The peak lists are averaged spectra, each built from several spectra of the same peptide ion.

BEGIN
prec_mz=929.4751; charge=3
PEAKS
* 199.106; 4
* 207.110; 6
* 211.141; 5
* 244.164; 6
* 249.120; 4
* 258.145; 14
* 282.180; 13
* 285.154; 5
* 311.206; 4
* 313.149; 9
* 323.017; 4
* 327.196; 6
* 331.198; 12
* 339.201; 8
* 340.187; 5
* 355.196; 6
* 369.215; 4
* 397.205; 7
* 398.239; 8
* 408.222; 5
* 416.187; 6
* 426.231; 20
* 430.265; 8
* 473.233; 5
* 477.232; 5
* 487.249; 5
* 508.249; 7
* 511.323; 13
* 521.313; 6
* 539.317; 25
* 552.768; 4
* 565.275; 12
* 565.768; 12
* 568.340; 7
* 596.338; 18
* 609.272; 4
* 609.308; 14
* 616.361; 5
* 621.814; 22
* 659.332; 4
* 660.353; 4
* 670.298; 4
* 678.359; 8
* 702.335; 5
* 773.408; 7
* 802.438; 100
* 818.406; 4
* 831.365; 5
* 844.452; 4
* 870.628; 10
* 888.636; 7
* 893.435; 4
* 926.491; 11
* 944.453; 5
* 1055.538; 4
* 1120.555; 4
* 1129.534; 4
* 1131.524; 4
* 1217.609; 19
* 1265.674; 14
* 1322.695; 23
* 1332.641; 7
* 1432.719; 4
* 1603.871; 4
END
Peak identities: [(621.814, "b(11)++"), (1217.609, "y(10)"), (609.308, "y(10)++"), (565.275, "b(10)++"), (565.768, "b(10)++ M+1"), (678.359, "b(12)++"), (773.408, "y(6)"), (508.249, "b(9)++"), (1332.641, "y(11)"), (416.187, "b(7)++"), (207.110, "a(2)"), (487.249, "y(8)-H2O++"), (831.365, "b(7)"), (944.453, "b(8)"), (1120.555, "y(9)"), (1129.534, "b(10)"), (844.452, "y(7)")]
Peptide: AYDRNPNLANLLVDPEFAQEIIDR
Confidence: 90%
Chemical formula: C123H192N34O40; Calculated mass: 2785.4035 Da; Explained intensity: 24%; Cleavages seen: 11 of 23

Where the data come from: Source species: Zea mays. Frag. method: CID.